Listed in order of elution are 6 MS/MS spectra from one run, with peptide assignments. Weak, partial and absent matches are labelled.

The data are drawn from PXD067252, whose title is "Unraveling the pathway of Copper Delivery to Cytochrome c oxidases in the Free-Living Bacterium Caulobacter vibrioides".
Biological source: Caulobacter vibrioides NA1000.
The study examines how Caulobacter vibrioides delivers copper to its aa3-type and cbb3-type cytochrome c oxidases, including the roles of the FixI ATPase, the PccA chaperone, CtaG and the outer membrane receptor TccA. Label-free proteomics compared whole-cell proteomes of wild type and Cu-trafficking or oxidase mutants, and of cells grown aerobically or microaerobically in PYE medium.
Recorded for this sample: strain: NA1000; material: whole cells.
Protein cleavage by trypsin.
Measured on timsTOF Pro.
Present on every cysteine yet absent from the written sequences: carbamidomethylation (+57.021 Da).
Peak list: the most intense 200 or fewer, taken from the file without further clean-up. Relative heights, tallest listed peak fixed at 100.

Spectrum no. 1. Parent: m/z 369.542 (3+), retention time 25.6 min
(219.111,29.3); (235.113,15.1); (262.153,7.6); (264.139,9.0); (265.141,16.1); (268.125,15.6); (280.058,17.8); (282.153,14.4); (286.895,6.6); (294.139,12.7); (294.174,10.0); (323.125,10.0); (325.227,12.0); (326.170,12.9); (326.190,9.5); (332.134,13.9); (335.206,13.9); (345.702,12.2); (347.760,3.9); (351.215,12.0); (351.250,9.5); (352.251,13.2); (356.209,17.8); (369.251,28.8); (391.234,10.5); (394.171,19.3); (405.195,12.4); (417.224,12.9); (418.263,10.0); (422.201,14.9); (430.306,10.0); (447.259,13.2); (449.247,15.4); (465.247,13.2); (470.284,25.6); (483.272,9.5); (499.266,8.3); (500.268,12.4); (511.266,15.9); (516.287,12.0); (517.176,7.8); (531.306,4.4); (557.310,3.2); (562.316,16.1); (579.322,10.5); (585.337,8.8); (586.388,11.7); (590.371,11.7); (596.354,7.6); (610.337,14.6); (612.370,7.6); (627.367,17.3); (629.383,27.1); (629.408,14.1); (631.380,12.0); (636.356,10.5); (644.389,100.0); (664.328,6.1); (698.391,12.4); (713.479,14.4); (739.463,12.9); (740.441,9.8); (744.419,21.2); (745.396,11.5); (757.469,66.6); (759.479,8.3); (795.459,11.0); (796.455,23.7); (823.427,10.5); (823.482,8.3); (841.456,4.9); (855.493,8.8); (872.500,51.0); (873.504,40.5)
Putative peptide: HPDLPRPFK
Confidence in the match: 0.98
Runners-up: none close
PTMs: none; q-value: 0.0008; Order not fixed by the main ion series: H1-P2, P5-R6, P7-K9
Peak annotations:
ion	m/z
int(PDL)	326.170
b3-H2O	332.134
int(PRP)	351.215
y3	391.234
int(PDLPR)	579.322
y5-NH3	627.367
y5	644.389
y6-NH3	740.441
y6	757.469
y7	872.500
y7 M+1	873.504

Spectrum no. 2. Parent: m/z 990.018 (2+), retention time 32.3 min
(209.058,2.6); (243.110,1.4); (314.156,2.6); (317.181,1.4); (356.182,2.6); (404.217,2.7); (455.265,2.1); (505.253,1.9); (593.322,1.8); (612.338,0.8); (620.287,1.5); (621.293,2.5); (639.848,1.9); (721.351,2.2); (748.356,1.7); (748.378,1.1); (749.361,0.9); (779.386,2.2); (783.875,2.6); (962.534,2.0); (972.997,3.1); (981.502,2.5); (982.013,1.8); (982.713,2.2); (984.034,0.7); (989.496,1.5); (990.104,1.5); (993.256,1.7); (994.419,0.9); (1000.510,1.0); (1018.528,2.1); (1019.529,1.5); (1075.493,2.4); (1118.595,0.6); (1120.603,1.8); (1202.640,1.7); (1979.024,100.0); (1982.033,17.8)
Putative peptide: NQIVHEGAIGVLGATDEQK
Confidence in the match: 0.90
Runners-up: none close
PTMs: none; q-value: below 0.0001; Order not fixed by the main ion series: N1-Q2, I3-V4, H5-E6, G7-V11, G13-A14, T15-D16, E17-K19
Peak annotations:
ion	m/z
b2	243.110
y3	404.217
b4	455.265
y5	620.287
b6	721.351
y7	748.356
y7 M+1	749.361
precursor-NH3²⁺	981.502
y10-NH3	1000.510
b11	1118.595
precursor	1979.024

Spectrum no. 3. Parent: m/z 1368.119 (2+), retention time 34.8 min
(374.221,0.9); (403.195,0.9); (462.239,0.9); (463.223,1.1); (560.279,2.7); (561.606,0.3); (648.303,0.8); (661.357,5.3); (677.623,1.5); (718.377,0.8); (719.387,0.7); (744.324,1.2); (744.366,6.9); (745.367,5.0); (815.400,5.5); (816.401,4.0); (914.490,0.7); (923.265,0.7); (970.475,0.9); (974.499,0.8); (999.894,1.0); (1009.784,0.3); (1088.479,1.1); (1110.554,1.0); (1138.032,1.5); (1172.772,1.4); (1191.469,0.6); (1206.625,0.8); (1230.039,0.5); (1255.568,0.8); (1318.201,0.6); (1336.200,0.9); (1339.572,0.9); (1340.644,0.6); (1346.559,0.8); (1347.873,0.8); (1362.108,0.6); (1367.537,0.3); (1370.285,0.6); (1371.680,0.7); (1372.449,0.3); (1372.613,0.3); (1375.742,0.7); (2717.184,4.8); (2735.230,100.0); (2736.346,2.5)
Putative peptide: IYGEVVGYAANSDGYDM(+15.99)VAPSGEGAAR
Confidence in the match: 0.60
Runners-up: anything else (0.40)
Peak annotations:
ion	m/z
y4	374.221
b4	463.223
y6	560.279
b6	661.357
b7	718.377
y8	744.366
y8 M+1	745.367
y9	815.400
y9 M+1	816.401
y25²⁺	1230.039
precursor	2735.230

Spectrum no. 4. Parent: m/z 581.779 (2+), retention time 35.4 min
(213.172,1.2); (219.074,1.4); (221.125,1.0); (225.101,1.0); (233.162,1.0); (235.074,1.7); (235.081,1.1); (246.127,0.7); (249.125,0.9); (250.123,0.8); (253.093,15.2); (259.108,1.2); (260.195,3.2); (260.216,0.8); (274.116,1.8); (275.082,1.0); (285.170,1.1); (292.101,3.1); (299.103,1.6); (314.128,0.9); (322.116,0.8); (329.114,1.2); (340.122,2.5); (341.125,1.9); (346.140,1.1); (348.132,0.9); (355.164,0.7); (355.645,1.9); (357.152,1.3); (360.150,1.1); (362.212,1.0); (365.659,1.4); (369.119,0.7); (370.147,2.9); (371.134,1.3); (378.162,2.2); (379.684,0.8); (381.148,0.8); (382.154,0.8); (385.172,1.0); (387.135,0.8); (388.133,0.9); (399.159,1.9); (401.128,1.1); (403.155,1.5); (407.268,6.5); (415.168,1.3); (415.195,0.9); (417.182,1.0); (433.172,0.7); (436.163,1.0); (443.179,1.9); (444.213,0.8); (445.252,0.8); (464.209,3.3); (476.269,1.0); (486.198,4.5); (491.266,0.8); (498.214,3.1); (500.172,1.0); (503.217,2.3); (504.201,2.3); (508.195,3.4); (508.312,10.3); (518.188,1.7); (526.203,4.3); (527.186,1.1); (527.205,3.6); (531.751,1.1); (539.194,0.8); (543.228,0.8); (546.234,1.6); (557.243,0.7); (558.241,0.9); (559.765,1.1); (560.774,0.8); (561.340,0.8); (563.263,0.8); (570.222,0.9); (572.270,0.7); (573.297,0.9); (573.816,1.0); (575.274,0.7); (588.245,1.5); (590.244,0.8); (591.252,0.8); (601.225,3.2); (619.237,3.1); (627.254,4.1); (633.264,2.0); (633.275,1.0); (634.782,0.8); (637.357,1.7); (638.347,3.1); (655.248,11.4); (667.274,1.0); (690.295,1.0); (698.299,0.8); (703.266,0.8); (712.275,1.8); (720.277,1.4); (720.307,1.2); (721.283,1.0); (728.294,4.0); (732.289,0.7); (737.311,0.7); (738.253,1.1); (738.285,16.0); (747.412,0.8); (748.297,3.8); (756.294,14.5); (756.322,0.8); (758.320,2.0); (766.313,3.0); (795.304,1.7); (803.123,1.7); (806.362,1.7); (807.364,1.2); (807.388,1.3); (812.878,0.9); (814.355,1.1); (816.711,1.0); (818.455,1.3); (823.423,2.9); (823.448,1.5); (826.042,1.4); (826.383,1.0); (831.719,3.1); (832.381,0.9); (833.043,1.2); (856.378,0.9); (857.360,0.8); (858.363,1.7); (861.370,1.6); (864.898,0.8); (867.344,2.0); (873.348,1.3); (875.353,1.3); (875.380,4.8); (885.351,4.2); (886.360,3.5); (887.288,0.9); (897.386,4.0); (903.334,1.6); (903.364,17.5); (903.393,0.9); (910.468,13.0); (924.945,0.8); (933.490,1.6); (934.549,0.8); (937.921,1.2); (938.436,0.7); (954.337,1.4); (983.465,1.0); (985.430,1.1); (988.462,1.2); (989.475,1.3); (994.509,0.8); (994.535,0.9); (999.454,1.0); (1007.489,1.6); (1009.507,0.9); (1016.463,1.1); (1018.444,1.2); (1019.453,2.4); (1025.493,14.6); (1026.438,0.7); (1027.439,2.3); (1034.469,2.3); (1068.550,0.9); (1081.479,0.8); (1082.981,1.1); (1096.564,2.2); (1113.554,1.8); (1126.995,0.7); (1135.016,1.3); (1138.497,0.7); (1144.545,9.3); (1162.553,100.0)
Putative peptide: HDSWETFLK
Confidence in the match: 0.99
Runners-up: none close
PTMs: none; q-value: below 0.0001; Order not fixed by the main ion series: L8-K9
Peak annotations:
ion	m/z
a2	225.101
b2-H2O	235.081
b2	253.093
y2	260.195
b3-H2O	322.116
b3	340.122
y3	407.268
b7-H2O²⁺	443.179
b4-H2O	508.195
y4	508.312
int(DSWE)	518.188
b4	526.203
a5	627.254
y5	637.357
b5	655.248
b6-H2O	738.285
b6	756.294
b7-H2O	885.351
b7-H2O M+1	886.360
b7	903.364
y7	910.468
y8-H2O	1007.489
y8	1025.493
precursor	1162.553
Likely co-fragmented peptide: VMDASAVALMR (2+, m/z 582.30): b3 346.140, b4 417.182, y8 818.455, b10 989.475

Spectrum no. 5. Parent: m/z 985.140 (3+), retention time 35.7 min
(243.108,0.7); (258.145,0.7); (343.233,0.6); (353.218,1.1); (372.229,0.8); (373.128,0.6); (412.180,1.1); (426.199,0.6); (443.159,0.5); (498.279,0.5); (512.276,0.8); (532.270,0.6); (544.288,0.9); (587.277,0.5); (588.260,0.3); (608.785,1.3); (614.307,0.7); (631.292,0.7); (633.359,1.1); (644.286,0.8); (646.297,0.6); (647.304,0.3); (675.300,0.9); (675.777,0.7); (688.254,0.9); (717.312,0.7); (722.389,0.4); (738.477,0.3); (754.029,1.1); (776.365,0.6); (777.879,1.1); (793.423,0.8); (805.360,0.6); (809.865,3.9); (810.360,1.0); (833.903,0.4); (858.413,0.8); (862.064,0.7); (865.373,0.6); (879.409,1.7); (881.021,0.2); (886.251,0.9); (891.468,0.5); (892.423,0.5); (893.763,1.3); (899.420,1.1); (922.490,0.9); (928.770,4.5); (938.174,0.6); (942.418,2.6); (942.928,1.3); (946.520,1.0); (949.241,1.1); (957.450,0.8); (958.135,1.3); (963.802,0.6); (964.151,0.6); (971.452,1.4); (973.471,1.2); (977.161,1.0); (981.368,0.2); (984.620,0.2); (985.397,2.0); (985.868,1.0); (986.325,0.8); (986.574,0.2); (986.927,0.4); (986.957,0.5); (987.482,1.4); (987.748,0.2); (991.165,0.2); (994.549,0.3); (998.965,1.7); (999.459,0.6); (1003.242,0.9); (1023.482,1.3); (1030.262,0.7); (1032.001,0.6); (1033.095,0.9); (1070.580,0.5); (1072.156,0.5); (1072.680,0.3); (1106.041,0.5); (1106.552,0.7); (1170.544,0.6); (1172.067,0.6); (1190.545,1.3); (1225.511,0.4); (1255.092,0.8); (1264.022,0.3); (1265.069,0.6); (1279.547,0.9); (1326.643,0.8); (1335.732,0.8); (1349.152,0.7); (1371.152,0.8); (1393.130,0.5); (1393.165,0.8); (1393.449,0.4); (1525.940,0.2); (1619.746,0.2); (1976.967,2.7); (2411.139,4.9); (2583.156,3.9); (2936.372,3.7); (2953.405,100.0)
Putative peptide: AVSLGDAETLIQHPASM(+15.99)THSPYTPEER
Confidence in the match: 0.60
Runners-up: anything else (0.40)
Peak annotations:
ion	m/z
b3	258.145
b4-H2O	353.218
y10²⁺	608.785
y12-NH3²⁺	717.312
y6-H2O	776.365
y14²⁺	809.865
y14²⁺ M+1	810.360
y16²⁺	942.418
y16²⁺ M+1	942.928
precursor-CH4SO³⁺	963.802
y17²⁺	998.965
y17²⁺ M+1	999.459
b20-NH3²⁺	1023.482
b20²⁺	1032.001
b11	1070.580
y19²⁺	1106.041
y19²⁺ M+1	1106.552
y20²⁺	1170.544
y21	2411.139
precursor	2953.405

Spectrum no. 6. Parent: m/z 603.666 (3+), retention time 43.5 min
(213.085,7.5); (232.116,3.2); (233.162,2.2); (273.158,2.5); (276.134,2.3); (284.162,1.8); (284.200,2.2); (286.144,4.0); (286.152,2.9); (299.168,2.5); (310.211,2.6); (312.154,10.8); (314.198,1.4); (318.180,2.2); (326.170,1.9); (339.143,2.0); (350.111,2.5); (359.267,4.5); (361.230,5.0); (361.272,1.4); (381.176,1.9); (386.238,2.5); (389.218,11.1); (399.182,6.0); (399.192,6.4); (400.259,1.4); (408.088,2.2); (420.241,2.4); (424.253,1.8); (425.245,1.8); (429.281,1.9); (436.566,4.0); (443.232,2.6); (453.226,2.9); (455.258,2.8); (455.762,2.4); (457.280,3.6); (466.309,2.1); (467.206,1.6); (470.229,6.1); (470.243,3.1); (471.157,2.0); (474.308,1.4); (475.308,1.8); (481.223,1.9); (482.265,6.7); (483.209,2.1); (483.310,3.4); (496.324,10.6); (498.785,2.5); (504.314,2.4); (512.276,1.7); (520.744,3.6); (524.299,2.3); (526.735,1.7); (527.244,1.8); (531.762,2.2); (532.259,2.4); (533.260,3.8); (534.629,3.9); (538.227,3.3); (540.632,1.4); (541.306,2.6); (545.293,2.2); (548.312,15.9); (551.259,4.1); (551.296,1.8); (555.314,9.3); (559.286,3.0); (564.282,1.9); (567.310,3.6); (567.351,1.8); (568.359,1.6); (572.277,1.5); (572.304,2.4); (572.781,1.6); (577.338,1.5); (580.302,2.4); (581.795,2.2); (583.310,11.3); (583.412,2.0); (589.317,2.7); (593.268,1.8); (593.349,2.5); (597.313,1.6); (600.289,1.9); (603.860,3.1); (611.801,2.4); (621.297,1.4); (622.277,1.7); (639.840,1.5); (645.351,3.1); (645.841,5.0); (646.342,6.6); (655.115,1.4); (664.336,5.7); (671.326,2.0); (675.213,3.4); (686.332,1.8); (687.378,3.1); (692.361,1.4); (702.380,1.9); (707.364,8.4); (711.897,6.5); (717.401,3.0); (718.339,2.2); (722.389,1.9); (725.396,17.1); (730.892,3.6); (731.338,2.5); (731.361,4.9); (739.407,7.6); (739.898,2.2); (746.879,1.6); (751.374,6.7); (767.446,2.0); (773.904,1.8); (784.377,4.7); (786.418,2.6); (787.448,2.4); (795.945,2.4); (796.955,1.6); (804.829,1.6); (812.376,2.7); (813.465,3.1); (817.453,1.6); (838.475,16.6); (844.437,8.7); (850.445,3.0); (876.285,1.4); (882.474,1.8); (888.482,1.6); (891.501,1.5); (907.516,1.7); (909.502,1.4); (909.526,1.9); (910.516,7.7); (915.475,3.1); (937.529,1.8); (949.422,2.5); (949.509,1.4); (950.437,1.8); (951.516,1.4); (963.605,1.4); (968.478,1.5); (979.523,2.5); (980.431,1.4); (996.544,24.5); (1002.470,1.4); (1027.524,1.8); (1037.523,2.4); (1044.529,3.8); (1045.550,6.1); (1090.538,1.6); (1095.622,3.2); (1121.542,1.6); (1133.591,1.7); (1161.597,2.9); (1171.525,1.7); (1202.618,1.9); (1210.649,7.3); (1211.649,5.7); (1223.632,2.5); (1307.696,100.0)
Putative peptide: AFLGLPDVSALNDHLVK
Confidence in the match: 0.99
Runners-up: none close
PTMs: none; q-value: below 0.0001; Order not fixed by the main ion series: A1-F2, N12-D13, L15-K17
Peak annotations:
ion	m/z
int(PD)	213.085
int(PDV)	312.154
int(FLG)	318.180
int(LPD)	326.170
y3	359.267
b4	389.218
y8²⁺	455.258
y8²⁺ M+1	455.762
y4	496.324
y9²⁺	498.785
y10²⁺	548.312
int(PDVSAL)	583.310
y5-H2O	593.349
y11-NH3²⁺	597.313
y12-H2O²⁺	645.351
y12-NH3²⁺	645.841
y12-NH3²⁺ M+1	646.342
y13-NH3²⁺	702.380
y6	725.396
y14-NH3²⁺	730.892
y14²⁺	739.407
b15-NH3²⁺	773.904
y15-NH3²⁺	787.448
y15²⁺	795.945
b8	813.465
y7	838.475
b9-H2O	882.474
y8-H2O	891.501
y8	909.526
y9-NH3	979.523
y9	996.544
y10	1095.622
y11	1210.649
y11 M+1	1211.649
y12	1307.696